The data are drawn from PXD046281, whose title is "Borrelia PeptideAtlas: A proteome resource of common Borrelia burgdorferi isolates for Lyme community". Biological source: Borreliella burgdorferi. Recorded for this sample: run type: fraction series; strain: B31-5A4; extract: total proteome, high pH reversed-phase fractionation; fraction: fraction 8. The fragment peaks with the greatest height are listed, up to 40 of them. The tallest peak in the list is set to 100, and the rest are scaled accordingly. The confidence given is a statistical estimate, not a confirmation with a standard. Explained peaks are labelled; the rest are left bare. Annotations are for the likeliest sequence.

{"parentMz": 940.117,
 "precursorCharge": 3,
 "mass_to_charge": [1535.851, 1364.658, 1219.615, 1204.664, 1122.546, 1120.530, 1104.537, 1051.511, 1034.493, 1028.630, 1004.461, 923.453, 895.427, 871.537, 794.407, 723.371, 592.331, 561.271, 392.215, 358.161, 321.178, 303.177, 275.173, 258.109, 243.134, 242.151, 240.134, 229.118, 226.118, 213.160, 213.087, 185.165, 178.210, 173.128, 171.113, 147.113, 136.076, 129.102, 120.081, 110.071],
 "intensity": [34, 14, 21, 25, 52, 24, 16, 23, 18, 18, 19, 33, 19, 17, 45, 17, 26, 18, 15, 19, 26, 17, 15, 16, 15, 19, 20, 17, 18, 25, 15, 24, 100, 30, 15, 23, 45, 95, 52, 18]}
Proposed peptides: no peptide assigned
Neutral mass: 2817.329 Da